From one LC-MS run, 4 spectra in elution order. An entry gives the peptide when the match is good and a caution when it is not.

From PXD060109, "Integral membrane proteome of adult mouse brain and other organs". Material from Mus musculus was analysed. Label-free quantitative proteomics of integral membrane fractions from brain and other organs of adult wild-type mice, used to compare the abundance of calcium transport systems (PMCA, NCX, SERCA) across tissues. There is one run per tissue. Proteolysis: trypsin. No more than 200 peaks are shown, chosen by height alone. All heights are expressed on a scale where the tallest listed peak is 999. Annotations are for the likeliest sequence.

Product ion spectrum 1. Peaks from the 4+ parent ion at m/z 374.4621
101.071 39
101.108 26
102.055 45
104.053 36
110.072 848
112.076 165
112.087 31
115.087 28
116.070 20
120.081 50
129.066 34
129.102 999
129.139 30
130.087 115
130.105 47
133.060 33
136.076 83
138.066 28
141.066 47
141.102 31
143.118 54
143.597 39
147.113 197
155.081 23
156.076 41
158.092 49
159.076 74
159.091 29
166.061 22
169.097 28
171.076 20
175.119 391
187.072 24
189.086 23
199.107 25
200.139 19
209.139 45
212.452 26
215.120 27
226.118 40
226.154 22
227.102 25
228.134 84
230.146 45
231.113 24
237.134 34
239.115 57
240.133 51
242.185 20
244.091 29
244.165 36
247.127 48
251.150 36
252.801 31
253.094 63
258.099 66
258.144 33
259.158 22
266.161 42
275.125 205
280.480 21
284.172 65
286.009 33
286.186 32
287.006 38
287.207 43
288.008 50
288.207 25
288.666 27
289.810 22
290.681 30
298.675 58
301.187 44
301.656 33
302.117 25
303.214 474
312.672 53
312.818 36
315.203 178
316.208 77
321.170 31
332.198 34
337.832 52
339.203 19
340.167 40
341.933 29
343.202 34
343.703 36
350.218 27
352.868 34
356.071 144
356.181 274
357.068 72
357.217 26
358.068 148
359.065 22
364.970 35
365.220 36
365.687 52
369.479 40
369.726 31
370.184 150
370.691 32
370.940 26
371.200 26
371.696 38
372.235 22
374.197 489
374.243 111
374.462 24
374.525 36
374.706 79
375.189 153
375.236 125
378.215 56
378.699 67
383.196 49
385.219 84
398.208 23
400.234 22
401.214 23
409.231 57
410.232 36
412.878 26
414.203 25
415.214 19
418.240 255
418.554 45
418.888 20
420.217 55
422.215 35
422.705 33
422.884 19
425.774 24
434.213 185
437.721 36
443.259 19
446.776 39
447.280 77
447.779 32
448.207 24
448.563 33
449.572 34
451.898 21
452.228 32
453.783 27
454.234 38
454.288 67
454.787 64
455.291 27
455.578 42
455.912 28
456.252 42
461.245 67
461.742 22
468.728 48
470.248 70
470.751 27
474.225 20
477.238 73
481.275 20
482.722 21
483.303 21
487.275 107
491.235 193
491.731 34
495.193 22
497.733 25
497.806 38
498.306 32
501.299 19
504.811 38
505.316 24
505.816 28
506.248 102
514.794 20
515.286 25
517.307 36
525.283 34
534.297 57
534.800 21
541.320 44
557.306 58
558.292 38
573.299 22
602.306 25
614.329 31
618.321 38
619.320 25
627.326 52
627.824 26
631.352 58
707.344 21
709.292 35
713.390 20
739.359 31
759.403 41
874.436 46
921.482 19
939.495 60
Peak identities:
m/z 147.11: y1 +K
m/z 284.17: y2 +H
m/z 385.22: y3 +T
m/z 456.25: y4 +A
m/z 557.31: y5 +T
m/z 713.39: y6 +K[Formyl]
m/z 939.50: y8 +PE
m/z 470.25: y8++
m/z 534.30: y9++ +K
m/z 627.33: y11++ +GE
m/z 418.55: y11+++
m/z 242.19: b2 +LK
m/z 129.10: y1-H2O
m/z 130.09: y1-NH3
m/z 266.16: y2-H2O
m/z 921.48: y8-H2O
m/z 618.32: y11-H2O++
m/z 141.10: b3-H2O++
m/z 374.46: parent++++
m/z 443.26: KGEK internal
m/z 101.11: immonium K
m/z 102.06: immonium E
m/z 110.07: immonium H
m/z 130.11: y1-H2O 13C
m/z 418.89: y11+++ 13C
m/z 470.75: y8++ 13C
m/z 534.80: y9++ 13C
m/z 627.82: y11++ 13C
Best candidate: LKGEKPEK[Formyl]TATHK
Posterior probability: 60%
Other candidates: nothing close
Measured neutral mass: 1493.819 Da

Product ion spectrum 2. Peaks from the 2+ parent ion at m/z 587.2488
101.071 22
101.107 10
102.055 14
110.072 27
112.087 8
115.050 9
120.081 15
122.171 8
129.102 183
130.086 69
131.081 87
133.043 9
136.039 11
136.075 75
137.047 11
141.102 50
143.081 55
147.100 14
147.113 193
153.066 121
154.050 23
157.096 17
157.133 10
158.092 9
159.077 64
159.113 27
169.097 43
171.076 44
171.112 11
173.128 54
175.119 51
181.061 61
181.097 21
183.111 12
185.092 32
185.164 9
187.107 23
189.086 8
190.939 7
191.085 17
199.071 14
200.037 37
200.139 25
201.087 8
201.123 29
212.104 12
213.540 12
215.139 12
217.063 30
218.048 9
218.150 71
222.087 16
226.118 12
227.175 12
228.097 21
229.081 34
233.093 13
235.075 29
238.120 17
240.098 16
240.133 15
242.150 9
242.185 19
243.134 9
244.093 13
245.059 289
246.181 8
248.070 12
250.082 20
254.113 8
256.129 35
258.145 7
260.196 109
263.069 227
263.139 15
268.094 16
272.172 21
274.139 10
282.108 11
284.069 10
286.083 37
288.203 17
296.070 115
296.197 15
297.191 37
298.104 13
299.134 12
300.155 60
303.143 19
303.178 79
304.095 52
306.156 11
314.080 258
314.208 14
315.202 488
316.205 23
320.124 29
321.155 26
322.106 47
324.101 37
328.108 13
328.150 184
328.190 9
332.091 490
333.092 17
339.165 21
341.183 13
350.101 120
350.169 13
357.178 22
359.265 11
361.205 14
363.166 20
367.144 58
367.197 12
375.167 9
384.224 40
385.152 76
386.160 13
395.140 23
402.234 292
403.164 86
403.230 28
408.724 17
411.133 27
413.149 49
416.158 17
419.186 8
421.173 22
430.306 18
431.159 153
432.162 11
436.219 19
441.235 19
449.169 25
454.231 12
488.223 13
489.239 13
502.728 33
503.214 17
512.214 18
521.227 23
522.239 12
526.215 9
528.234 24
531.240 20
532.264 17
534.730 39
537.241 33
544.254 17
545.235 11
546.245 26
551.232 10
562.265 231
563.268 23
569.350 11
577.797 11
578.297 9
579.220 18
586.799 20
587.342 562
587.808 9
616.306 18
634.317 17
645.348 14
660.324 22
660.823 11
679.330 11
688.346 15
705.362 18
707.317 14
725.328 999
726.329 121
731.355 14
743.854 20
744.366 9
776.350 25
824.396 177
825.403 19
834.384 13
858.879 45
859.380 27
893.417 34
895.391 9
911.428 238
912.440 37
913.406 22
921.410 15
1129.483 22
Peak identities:
m/z 147.11: y1 +K
m/z 218.15: y2 +A
m/z 315.20: y3 +P
m/z 402.23: y4 +S
m/z 562.27: y5 +C[Carbamidomethyl]
m/z 725.33: y6 +Y
m/z 363.17: y6++
m/z 824.40: y7 +V
m/z 911.43: y8 +S
m/z 263.07: b2 +[Formyl]-SM[Oxidation]
m/z 350.10: b3 +S
m/z 449.17: b4 +V
m/z 129.10: y1-H2O
m/z 130.09: y1-NH3
m/z 200.14: y2-H2O
m/z 201.12: y2-NH3
m/z 297.19: y3-H2O
m/z 384.22: y4-H2O
m/z 544.25: y5-H2O
m/z 545.24: y5-NH3
m/z 707.32: y6-H2O
m/z 893.42: y8-H2O
m/z 521.23: y9-NH3++
m/z 199.07: b2-CH4SO
m/z 245.06: b2-H2O
m/z 332.09: b3-H2O
m/z 431.16: b4-H2O
m/z 235.08: a2
m/z 322.11: a3
m/z 421.17: a4
m/z 141.10: PA-CO internal
m/z 157.10: SP-CO internal
m/z 159.11: SV-CO internal
m/z 169.10: PA internal
m/z 185.09: SP internal
m/z 187.11: SV internal
m/z 238.12: SPA-H2O internal
m/z 248.07: C[Carbamidomethyl]S internal
m/z 256.13: SPA internal
m/z 263.14: VY internal
m/z 324.10: YC[Carbamidomethyl] internal
m/z 350.17: SVY internal
m/z 411.13: YC[Carbamidomethyl]S internal
m/z 416.16: C[Carbamidomethyl]SPA internal
m/z 101.11: immonium K
m/z 133.04: immonium C(cam)
m/z 136.08: immonium Y
m/z 316.21: y3 13C
m/z 333.09: b3-H2O 13C
m/z 432.16: b4-H2O 13C
m/z 563.27: y5 13C
m/z 726.33: y6 13C
m/z 825.40: y7 13C
Best candidate: [Formyl]-SM[Oxidation]SVYC[Carbamidomethyl]SPAK
Posterior probability: 90%
Other candidates: nothing close
Precursor mass error: -1.0 ppm
Protein match: Sarcoplasmic/endoplasmic reticulum calcium ATPase 1 (Atp2a1, Q8R429)
Location: 493-502
Measured neutral mass: 1172.483 Da

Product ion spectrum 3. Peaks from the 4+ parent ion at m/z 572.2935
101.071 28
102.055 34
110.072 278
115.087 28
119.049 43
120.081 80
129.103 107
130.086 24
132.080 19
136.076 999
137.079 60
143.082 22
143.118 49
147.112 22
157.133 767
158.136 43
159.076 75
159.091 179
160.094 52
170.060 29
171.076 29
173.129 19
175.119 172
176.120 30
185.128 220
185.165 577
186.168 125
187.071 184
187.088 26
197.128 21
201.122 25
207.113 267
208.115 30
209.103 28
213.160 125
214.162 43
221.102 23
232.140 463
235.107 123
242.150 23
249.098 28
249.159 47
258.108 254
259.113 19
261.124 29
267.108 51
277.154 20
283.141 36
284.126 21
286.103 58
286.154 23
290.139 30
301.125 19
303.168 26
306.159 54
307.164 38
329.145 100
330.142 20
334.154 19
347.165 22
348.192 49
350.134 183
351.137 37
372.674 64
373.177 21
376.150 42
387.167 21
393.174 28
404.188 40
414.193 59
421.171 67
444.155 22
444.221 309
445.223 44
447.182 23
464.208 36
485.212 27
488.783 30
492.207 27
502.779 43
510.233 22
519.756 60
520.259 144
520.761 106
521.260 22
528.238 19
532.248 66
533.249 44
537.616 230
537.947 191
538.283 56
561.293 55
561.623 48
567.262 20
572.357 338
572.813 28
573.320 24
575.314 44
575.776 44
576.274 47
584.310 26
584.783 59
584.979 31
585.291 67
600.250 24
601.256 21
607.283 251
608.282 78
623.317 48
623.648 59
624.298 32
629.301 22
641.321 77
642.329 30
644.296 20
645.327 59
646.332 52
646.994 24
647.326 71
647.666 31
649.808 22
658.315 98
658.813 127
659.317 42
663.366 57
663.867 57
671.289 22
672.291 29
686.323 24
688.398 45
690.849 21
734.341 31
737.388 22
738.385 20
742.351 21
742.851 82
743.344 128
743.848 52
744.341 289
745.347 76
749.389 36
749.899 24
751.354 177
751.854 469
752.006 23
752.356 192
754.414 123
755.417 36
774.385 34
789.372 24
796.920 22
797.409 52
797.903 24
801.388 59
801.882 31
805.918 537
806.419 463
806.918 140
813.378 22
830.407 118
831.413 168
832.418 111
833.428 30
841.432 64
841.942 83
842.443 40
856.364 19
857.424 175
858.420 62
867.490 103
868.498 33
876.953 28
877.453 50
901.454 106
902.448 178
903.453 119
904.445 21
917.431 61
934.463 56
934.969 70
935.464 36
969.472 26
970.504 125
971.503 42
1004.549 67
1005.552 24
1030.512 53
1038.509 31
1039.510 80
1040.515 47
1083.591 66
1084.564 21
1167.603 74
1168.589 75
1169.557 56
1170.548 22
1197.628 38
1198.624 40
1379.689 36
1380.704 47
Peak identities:
m/z 175.12: y1 +R
m/z 232.14: y2 +G
m/z 347.17: y3 +D
m/z 444.22: y4 +P
m/z 607.28: y5 +Y
m/z 744.34: y6 +H
m/z 372.67: y6++
m/z 857.42: y7 +L
m/z 970.50: y8 +L
m/z 1083.59: y9 +L
m/z 1197.63: y10 +N
m/z 663.37: y11++ +K
m/z 749.39: y13++ +GD
m/z 805.92: y14++ +P[Oxidation]
m/z 537.62: y14+++
m/z 841.43: y15++ +A
m/z 561.29: y15+++
m/z 876.95: y16++ +A
m/z 584.98: y16+++
m/z 934.46: y17++ +D
m/z 623.32: y17+++
m/z 646.99: y18+++ +A
m/z 185.13: b2 +AL
m/z 348.19: b3 +Y
m/z 789.37: b8
m/z 647.33: b18+++
m/z 330.14: y3-NH3
m/z 796.92: y14-H2O++
m/z 797.41: y14-NH3++
m/z 658.32: b7-H2O
m/z 157.13: a2
m/z 115.09: AA-CO internal
m/z 143.08: AA internal
m/z 159.08: AD-CO internal
m/z 171.08: P[Oxidation]G internal
m/z 187.07: AD internal
m/z 207.11: YA-CO internal
m/z 235.11: YA internal
m/z 249.16: LY-CO internal
m/z 258.11: ADA internal
m/z 261.12: YP internal
m/z 277.15: LY internal
m/z 286.10: P[Oxidation]GD internal
m/z 329.15: ADAA internal
m/z 350.13: YAD internal
m/z 376.15: YPD internal
m/z 421.17: YADA internal
m/z 528.24: P[Oxidation]GDKN internal
m/z 641.32: P[Oxidation]GDKNL internal
m/z 110.07: immonium H
m/z 136.08: immonium Y
m/z 137.08: immonium Y 13C
m/z 158.14: a2 13C
m/z 176.12: y1 13C
m/z 208.12: YA-CO internal 13C
m/z 259.11: ADA internal 13C
m/z 351.14: YAD internal 13C
m/z 373.18: y6++ 13C
m/z 445.22: y4 13C
m/z 537.95: y14+++ 13C
m/z 538.28: y14+++ 13C2
m/z 561.62: y15+++ 13C
m/z 608.28: y5 13C
m/z 623.65: y17+++ 13C
m/z 642.33: P[Oxidation]GDKNL internal 13C
m/z 659.32: b7-H2O 13C
m/z 663.87: y11++ 13C
m/z 745.35: y6 13C
m/z 806.42: y14++ 13C
m/z 806.92: y14++ 13C2
m/z 858.42: y7 13C
m/z 877.45: y16++ 13C
m/z 934.97: y17++ 13C
m/z 935.46: y17++ 13C2
m/z 971.50: y8 13C
m/z 1198.62: y10 13C
Best candidate: ALYADAAP[Oxidation]GDKNLLLHYPDGR
Posterior probability: 75%
Other candidates: nothing close
Measured neutral mass: 2285.145 Da

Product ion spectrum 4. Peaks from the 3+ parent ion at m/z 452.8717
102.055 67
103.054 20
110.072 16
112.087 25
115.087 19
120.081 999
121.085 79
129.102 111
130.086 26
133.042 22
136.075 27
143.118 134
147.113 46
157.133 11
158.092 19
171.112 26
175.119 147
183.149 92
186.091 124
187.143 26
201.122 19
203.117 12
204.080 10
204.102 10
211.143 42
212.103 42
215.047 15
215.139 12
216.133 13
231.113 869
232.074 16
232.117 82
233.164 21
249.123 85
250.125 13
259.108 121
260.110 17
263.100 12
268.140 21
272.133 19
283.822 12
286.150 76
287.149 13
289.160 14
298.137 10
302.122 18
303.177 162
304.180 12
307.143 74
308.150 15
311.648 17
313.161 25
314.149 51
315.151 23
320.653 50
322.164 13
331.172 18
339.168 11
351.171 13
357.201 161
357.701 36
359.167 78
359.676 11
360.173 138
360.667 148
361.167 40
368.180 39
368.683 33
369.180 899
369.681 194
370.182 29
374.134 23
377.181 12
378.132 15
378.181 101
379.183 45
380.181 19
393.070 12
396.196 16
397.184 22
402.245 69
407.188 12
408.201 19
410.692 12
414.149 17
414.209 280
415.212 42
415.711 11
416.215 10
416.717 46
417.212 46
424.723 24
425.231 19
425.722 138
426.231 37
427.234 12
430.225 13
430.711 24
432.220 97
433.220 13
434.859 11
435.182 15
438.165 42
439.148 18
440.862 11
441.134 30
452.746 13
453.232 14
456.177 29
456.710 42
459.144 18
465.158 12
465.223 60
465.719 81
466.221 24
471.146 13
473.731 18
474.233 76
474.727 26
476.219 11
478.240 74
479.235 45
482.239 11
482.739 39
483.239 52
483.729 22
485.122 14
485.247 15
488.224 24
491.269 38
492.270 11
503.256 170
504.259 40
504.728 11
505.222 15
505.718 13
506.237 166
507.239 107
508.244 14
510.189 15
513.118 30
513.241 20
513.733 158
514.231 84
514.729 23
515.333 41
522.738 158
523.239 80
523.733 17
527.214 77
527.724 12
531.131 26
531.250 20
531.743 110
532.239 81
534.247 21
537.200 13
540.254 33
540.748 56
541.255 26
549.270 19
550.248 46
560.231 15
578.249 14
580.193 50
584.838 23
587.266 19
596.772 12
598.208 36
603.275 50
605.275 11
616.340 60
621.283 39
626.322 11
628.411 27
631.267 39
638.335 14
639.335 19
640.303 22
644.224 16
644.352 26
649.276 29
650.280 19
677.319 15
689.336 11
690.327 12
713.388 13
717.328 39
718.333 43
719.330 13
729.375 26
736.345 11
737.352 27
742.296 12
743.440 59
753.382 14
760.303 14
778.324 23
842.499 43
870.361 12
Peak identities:
m/z 175.12: y1 +R
m/z 303.18: y2 +Q
m/z 456.18: y3 +E[Cation:Al]
m/z 527.21: y4 +A
m/z 640.30: y5 +L
m/z 320.65: y5++
m/z 737.35: y6 +P
m/z 369.18: y6++
m/z 425.72: y7++ +L
m/z 483.24: y8++ +D
m/z 540.75: y9++ +D
m/z 158.09: y1-NH3
m/z 286.15: y2-NH3
m/z 438.17: y3-H2O
m/z 439.15: y3-NH3
m/z 510.19: y4-NH3
m/z 311.65: y5-H2O++
m/z 360.17: y6-H2O++
m/z 360.67: y6-NH3++
m/z 416.72: y7-H2O++
m/z 417.21: y7-NH3++
m/z 474.23: y8-H2O++
m/z 474.73: y8-NH3++
m/z 531.74: y9-H2O++
m/z 532.24: y9-NH3++
m/z 605.28: y10-H2O++
m/z 259.11: b2-H2O
m/z 374.13: b3-H2O
m/z 102.06: a1
m/z 249.12: a2
m/z 183.15: LP-CO internal
m/z 211.14: LP internal
m/z 378.13: FDD internal
m/z 435.18: PLAE[Cation:Al] internal
m/z 112.09: immonium R-NH3
m/z 120.08: immonium F
m/z 121.09: immonium F 13C
m/z 250.13: a2 13C
m/z 260.11: b2-H2O 13C
m/z 304.18: y2 13C
m/z 361.17: y6-NH3++ 13C
m/z 369.68: y6++ 13C
m/z 370.18: y6++ 13C2
m/z 541.26: y9++ 13C
Best candidate: EFDDLPLAEQR with an aluminium ion in place of three protons (+23.958 Da) (unlocalised)
Posterior probability: 90%
Other candidates: nothing close
Protein match: Sarcoplasmic/endoplasmic reticulum calcium ATPase 1 (Atp2a1, Q8R429)
Location: 657-667
Measured neutral mass: 1355.593 Da